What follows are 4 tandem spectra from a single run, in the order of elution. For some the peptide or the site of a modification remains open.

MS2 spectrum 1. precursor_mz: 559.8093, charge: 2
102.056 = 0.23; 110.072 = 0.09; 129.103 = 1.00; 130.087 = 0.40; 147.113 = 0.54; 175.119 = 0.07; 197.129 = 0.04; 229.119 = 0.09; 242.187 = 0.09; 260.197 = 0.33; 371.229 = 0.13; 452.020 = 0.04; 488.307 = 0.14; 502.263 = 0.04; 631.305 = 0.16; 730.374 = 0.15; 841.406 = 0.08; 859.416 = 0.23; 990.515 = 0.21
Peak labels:
mz,ion
147.11,y1+
260.20,y2+
488.31,y4+
990.52,y10+
502.26,b6+
631.31,b7+
730.37,b8+
859.42,b9+
129.10,y1-H2O+
130.09,y1-NH3+
242.19,y2-H2O+
371.23,y3-H2O+
841.41,b9-H2O+
229.12,internal EV
102.06,immonium E
Sequence: KGSGTAEVELK
Certainty: 0.99
Precursor mass error: +5.5 ppm; Protein match: Pyruvate kinase (PKM, A0A3Q2I196); Protein positions: 191-201; Protein's organism: Equus caballus

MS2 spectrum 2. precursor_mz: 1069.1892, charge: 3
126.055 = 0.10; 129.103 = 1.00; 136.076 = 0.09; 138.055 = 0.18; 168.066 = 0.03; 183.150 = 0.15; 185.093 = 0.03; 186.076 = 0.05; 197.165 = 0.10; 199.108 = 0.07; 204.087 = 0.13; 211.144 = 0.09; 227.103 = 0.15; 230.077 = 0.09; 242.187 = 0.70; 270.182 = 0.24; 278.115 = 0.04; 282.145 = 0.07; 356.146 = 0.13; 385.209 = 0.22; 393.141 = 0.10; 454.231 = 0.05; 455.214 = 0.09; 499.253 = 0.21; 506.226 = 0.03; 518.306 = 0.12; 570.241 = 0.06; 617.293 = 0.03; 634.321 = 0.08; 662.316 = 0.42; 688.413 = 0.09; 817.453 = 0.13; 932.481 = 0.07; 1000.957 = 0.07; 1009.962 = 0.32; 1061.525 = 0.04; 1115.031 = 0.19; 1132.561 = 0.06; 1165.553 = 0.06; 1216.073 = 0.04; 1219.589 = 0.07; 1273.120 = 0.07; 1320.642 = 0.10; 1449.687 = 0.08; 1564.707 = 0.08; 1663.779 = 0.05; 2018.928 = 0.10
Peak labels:
mz,ion
518.31,y4+
688.41,y6+
817.45,y7+
932.48,y8+
1061.53,y9+
1132.56,y10+
1219.59,y11+
1320.64,y12+
1449.69,y13+
1564.71,y14+
1663.78,y15+
2018.93,y18+
1009.96,y18++
1115.03,y20++
1165.55,y21++
1216.07,y22++
270.18,b2+
385.21,b3+
499.25,b4+
662.32,b5+
1000.96,y18-H2O++
129.10,a1+
242.19,a2+
634.32,a5+
183.15,internal PL-CO
199.11,internal TP
211.14,internal PL
227.10,internal PE
230.08,internal DN
278.12,internal NY
356.15,internal PEE
393.14,internal DNY
455.21,internal PEEV
506.23,internal LDNY
570.24,internal PEEVD
136.08,immonium Y
Sequence: [Carbamidomethyl]-VLDNYLTTPLPEEVDETSAEDEGISQRK
Certainty: 0.75

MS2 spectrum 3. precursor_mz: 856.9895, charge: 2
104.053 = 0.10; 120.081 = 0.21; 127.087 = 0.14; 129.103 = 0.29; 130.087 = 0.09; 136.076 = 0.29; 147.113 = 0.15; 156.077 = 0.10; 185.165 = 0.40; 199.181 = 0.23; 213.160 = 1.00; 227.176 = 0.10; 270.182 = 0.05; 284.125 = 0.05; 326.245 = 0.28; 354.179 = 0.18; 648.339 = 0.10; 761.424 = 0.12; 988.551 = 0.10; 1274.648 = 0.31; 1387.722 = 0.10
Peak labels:
mz,ion
147.11,y1+
648.34,y5+
761.42,y6+
988.55,y9+
1274.65,y13+
1387.72,y14+
213.16,b2+
326.25,b3+
129.10,y1-H2O+
130.09,y1-NH3+
185.17,a2+
199.18,internal LI-CO
227.18,internal LI
Sequence: VLILGGGDGGILC[Carbamidomethyl]EIVK
Certainty: 0.90
Precursor mass error: +6.0 ppm

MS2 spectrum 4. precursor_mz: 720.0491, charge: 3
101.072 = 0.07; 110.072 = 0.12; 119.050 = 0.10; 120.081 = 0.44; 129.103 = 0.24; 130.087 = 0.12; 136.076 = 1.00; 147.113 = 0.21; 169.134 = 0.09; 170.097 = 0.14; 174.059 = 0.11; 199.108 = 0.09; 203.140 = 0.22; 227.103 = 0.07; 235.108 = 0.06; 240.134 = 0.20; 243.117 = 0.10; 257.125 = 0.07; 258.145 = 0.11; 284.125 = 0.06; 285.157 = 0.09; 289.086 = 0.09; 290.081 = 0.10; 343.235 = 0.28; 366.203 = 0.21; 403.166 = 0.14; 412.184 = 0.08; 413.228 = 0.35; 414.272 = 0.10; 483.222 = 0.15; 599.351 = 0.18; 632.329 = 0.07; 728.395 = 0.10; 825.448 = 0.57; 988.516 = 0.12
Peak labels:
mz,ion
147.11,y1+
343.24,y3+
414.27,y4+
599.35,y6+
728.40,y7+
825.45,y8+
413.23,y8++
988.52,y9+
258.15,b3+
129.10,y1-H2O+
130.09,y1-NH3+
240.13,b3-H2O+
199.11,internal PE-CO
227.10,internal PE
257.13,internal GQA
284.13,internal PEG
285.16,internal ING
290.08,internal C[Carbamidomethyl]E
403.17,internal LC[Carbamidomethyl]E
412.18,internal PEGQ
483.22,internal PEGQA
101.07,immonium Q
136.08,immonium Y
Sequence: GTVLC[Carbamidomethyl]ELINGLYPEGQAPVK
Certainty: 0.90
Precursor mass error: +5.3 ppm; Protein match: Transgelin (TAGLN2, F6QXN5); Protein positions: 79-98; Protein's organism: Equus caballus

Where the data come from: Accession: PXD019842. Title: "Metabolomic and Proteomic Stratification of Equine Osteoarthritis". Sampled organism(s): Equus caballus. Sample conditions: material: synovial fluid; extract: ProteoMiner depleted. Enzymatic digestion was performed using trypsin. Recorded on Q Exactive.